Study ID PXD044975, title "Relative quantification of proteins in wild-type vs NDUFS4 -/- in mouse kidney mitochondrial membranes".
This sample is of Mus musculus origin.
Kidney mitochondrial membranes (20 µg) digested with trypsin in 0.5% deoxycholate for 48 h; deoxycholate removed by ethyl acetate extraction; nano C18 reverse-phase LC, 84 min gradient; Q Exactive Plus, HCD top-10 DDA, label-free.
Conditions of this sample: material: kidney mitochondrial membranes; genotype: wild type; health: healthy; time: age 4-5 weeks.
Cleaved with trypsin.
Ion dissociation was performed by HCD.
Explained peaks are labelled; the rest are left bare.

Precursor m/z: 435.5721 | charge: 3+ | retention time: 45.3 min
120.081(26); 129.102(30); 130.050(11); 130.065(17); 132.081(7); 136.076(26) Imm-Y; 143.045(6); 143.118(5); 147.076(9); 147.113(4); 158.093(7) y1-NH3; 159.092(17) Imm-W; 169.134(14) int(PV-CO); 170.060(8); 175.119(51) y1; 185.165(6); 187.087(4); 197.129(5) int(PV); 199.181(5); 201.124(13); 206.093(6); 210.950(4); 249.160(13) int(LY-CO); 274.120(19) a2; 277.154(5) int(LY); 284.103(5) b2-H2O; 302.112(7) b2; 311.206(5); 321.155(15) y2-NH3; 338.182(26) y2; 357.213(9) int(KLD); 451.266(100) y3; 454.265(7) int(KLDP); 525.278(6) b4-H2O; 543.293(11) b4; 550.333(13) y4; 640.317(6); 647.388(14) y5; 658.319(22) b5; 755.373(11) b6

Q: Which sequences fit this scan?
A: DWKLDPVLYR
P(correct): 99%

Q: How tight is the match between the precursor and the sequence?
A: That is an error of +1.5 ppm, since the calculated m/z is 435.5714.

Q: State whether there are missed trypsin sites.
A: The peptide has 1, after K3.

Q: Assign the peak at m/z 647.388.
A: That peak, m/z 647.388, is y5: the last 5 residues (PVLYR), charge 1+.

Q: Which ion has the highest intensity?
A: m/z 451.266 is assigned as y3, that is, the last 3 residues (LYR), charge 1+.